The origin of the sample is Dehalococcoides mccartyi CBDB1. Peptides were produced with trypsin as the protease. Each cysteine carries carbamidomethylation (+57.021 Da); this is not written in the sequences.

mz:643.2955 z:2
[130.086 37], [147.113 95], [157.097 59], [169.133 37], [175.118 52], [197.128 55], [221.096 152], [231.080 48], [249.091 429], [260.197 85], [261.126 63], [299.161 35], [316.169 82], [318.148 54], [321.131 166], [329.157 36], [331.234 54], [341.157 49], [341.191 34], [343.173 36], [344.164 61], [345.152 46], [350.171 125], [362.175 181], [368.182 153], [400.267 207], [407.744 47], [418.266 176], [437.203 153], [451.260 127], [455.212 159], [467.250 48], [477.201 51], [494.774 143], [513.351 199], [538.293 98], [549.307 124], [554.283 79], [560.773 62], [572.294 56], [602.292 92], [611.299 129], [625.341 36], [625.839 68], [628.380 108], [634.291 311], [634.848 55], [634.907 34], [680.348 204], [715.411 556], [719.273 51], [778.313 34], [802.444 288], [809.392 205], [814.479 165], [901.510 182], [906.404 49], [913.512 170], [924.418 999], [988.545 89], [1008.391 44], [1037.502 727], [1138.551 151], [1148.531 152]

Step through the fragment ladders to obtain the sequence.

Precursor record: m/z 643.2955 | charge 2+ | neutral mass 1284.576 Da.

y ladder as read from the C-terminus, with water plus a proton (19.018) as the base:
y1 147.113: +128.095 = K
y2 260.197: +113.084 = L/I
y3 331.234: +71.037 = A
y4 418.266: +87.032 = S
y5 549.307: +131.041 = M
y6 680.348: +131.041 = M
y7 809.392: +129.044 = E
y8 924.418: +115.026 = D
y9 1037.502: +113.084 = L/I
y10 1138.551: +101.049 = T
Going from the last y ion to the whole peptide (MH+): 147.03 = M(+15.99)

b ions, from the N-terminus, starting at a proton (1.007):
b2 249.091: +248.084 = maybe M(+15.99) + T; order not shown
b3 362.175: +113.084 = L/I
b4 477.201: +115.026 = D

Answer: the peptide is M[Oxidation]TIDEMMSAIK, with calculated mass 1284.576 Da. Telling L from I takes more than these masses.

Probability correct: 0.99
Identified fragments:
m/z 147.113: y1
m/z 260.197: y2
m/z 331.234: y3
m/z 418.266: y4
m/z 549.307: y5
m/z 680.348: y6
m/z 809.392: y7
m/z 924.418: y8
m/z 1037.502: y9
m/z 1138.551: y10
m/z 249.091: b2
m/z 362.175: b3
m/z 477.201: b4
m/z 130.086: y1-17
m/z 906.404: y8-18
m/z 560.773: y10-18^2+
m/z 231.080: b2-18
m/z 344.164: b3-18
m/z 719.273: b6-18
m/z 1008.391: b9-18
m/z 221.096: a2
m/z 611.299: parent-64^2+
m/z 634.291: parent-18^2+